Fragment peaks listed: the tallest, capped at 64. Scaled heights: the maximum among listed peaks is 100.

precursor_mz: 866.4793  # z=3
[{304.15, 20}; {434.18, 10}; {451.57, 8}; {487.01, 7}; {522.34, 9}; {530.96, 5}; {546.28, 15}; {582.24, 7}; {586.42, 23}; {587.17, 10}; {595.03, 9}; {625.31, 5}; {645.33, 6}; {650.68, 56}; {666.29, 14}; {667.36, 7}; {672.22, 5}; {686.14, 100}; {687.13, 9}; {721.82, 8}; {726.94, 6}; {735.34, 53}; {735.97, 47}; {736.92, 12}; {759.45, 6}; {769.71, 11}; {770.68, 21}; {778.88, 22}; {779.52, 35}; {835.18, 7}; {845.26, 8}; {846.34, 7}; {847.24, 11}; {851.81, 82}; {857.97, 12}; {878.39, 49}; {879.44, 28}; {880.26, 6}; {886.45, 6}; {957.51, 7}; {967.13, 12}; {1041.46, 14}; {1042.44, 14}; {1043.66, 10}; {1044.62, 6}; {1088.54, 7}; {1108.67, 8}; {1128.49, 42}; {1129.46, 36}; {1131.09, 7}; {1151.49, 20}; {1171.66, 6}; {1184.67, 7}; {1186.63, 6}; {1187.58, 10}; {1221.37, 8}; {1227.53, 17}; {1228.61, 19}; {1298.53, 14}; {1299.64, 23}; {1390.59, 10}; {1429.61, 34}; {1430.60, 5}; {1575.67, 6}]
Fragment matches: 666.29 y5; 878.39 y7; 1041.46 y8; 1128.49 y9; 1227.53 y10; 1298.53 y11; 451.57 b5^2; 487.01 b6^2; 522.34 b7^2; 1171.66 b8; 586.42 b8^2; 1299.64 b9; 650.68 b9^2; 686.14 b10^2; 735.34 b11^2; 778.88 b12^2; 1131.09 b18^2; 957.51 b15-H2O^2; 667.36 y5 M+1; 879.44 y7 M+1; 1129.46 y9 M+1
Leading candidate: [+229.1629]-K[+229.1629]VSGAAAQQAVSYPDNLTYR - 99%
Chemical formula: C109[13C]8H187N29[15N]2O35 | Monoisotopic mass: 2596.4015 Da | Precursor mass error: +5.6 ppm | Cleavages seen: 11 of 19 | Source protein: Diacylglycerol O-acyltransferase 1 (Dgat1, Q9Z2A7) | Position in protein: 242-261 | Organism: Mus musculus | Measured neutral mass: 2596.416 Da | Order not shown by the fragments: K1-A5, P14-D15, N16-T18, Y19-R20

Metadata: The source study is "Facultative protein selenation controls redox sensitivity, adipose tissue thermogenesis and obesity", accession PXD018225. Source organism: Mus musculus. Proteolytic enzyme: trypsin. Acquired on LTQ Orbitrap Velos with CID. Expect fragment mass errors of up to 0.5 m/z.